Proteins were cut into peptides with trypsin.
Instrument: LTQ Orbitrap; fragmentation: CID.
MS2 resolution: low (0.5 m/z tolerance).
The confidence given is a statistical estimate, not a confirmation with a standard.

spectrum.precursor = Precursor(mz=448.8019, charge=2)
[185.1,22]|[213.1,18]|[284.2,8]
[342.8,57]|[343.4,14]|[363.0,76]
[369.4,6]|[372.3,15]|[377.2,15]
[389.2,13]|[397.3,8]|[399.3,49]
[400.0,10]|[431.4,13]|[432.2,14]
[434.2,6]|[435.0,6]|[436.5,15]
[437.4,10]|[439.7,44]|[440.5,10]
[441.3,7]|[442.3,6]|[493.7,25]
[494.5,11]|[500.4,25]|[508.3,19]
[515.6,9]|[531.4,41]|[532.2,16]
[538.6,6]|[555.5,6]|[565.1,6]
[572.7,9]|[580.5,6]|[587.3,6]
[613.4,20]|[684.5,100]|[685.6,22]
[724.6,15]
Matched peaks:
* 372.3 = y4
* 500.4 = y5
* 613.4 = y6
* 684.5 = y7
* 342.8 = y7^2
* 399.3 = y8^2
* 213.1 = b2
* 284.2 = b3
* 397.3 = b4
* 508.3 = b5-NH3
* 369.4 = a4
* 439.7 = precursor-H2O^2
* 685.6 = y7 iso1
First choice: VLALKPGAK
P(correct): 0.99
Mods: none
Elemental formula: C42H77N11O10
Theoretical neutral mass: 895.5855 Da
Mass error: +4.2 ppm
Share of listed intensity explained: 50%
Bond coverage: 5 of 8
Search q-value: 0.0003
Stretches of unproven order: P6-K9